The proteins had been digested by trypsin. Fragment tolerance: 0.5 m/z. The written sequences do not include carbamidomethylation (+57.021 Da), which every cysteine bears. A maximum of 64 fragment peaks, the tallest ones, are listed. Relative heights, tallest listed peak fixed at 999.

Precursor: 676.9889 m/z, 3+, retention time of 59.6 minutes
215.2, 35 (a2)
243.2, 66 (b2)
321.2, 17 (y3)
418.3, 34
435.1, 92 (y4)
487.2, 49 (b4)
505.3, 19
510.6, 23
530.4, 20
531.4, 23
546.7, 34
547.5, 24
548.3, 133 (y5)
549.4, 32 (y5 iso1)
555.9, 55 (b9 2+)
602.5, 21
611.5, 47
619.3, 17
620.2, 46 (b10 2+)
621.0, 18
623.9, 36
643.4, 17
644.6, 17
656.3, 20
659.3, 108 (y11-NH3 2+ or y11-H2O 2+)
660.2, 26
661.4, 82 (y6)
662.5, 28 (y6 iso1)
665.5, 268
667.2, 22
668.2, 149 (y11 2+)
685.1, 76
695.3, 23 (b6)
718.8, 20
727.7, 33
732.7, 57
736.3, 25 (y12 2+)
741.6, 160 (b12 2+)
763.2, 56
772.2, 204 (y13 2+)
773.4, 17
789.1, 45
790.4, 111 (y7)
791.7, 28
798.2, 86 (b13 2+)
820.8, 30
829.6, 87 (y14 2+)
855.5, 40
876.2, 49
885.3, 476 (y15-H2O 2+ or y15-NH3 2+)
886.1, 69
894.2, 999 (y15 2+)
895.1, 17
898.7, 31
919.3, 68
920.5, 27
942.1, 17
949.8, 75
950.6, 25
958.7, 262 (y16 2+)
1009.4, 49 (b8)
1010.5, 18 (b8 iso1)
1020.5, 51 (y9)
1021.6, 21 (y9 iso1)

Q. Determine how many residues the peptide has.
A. 17 amino acid residues.

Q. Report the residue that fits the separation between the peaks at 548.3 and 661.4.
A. A difference of 113.1 is observed; it matches leucine or isoleucine (L/I), residue mass 113.1.

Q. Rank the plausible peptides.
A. IEEDAHWQTEELLNSSK
Estimated confidence: 0.99

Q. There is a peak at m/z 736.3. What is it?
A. That's y12 2+ at m/z 736.3, in other words the last 12 residues (HWQTEELLNSSK), charge 2+.

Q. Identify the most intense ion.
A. mz=894.2; ion=y15 2+; description=the last 15 residues (EDAHWQTEELLNSSK), charge 2+

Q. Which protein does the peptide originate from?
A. Leucine rich repeats and calponin homology domain containing 1 (Lrch1, F7FCE7, Rattus norvegicus), residues 408 to 424.

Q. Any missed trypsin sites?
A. The peptide contains none.